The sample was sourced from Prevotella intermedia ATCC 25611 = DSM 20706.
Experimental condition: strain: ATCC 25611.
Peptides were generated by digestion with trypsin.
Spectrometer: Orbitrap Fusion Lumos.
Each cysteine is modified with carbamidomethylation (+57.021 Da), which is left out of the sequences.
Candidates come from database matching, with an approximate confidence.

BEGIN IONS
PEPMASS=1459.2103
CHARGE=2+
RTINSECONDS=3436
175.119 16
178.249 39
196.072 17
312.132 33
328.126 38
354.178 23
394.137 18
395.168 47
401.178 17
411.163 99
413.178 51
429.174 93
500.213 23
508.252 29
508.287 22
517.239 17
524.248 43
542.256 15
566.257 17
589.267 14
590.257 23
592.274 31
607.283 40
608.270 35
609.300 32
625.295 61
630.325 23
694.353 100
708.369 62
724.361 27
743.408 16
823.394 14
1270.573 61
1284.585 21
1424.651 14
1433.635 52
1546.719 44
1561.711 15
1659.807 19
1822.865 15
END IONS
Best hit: [Acetyl]-NGNTITVPAGQYILYGQFEDGEYGIR
Probability correct: 40%
Peak annotations: y1 175.119, b2-H2O 196.072, b3 328.126, PAGQ internal 354.178, a4 401.178, b4-H2O 411.163, b4 429.174, y4 508.287, PAGQY internal 517.239, b5-H2O 524.248, b5 542.256, b6-H2O 625.295, PAGQYI internal 630.325, y6 694.353, b7-H2O 724.361, y11 1270.573, y12 1433.635, y13 1546.719, y14 1659.807, y15 1822.865